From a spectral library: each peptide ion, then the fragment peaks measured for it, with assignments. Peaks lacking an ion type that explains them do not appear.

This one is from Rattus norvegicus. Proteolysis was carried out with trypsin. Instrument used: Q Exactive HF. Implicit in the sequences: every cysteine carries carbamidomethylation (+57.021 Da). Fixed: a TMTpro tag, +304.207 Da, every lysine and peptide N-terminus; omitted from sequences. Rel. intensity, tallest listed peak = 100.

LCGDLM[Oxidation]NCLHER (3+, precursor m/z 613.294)
<peak mz="110.071" i="35.8"/> immonium H
<peak mz="175.119" i="18.6"/> y1
<peak mz="221.114" i="3.9"/> y3 2+
<peak mz="305.215" i="11.6"/> whole tag
<peak mz="333.086" i="7.2"/> internal CGD
<peak mz="390.304" i="5.7"/> a1
<peak mz="418.299" i="30.4"/> b1
<peak mz="424.194" i="4.1"/> y3-NH3
<peak mz="441.221" i="21.7"/> y3
<peak mz="554.305" i="17.1"/> y4
<peak mz="578.330" i="14.8"/> b2
<peak mz="635.352" i="8.2"/> b3
<peak mz="697.308" i="4.1"/> y5-NH3
<peak mz="714.335" i="23.0"/> y5
<peak mz="750.378" i="100.0"/> b4
<peak mz="811.352" i="10.9"/> y6-NH3
<peak mz="828.378" i="44.6"/> y6
<peak mz="835.468" i="4.8"/> a5
<peak mz="863.462" i="28.1"/> b5
<peak mz="911.415" i="26.8"/> y7-CH4SO
<peak mz="975.413" i="8.4"/> y7
<peak mz="1024.499" i="10.2"/> y8-CH4SO
<peak mz="1060.542" i="3.8"/> b7-CH4SO
<peak mz="1196.546" i="4.5"/> y10-CH4SO
<peak mz="1356.578" i="7.2"/> y11-CH4SO
Estimated confidence: firm, 99%

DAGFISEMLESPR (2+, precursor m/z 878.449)
<peak mz="120.081" i="4.1"/> immonium F
<peak mz="175.119" i="3.2"/> y1
<peak mz="255.145" i="4.9"/> y2-NH3
<peak mz="272.172" i="3.4"/> y2
<peak mz="305.214" i="3.6"/> whole tag
<peak mz="342.177" i="2.0"/> y3-NH3
<peak mz="359.204" i="8.0"/> y3
<peak mz="420.241" i="8.0"/> b1
<peak mz="491.278" i="2.0"/> b2
<peak mz="548.300" i="2.5"/> b3
<peak mz="601.331" i="1.3"/> y5
<peak mz="667.372" i="1.9"/> a4
<peak mz="695.368" i="6.4"/> b4
<peak mz="732.371" i="6.2"/> y6
<peak mz="808.452" i="4.4"/> b5
<peak mz="861.413" i="1.6"/> y7
<peak mz="895.484" i="2.4"/> b6
<peak mz="948.445" i="4.5"/> y8
<peak mz="1024.527" i="8.0"/> b7
<peak mz="1061.529" i="3.2"/> y9
<peak mz="1155.568" i="4.7"/> b8
<peak mz="1208.595" i="3.1"/> y10
<peak mz="1265.620" i="5.2"/> y11
<peak mz="1268.653" i="2.2"/> b9
<peak mz="1336.657" i="27.0"/> y12
<peak mz="1397.694" i="3.2"/> b10
<peak mz="1755.888" i="100.0"/> parent
Estimated confidence: firm, 99%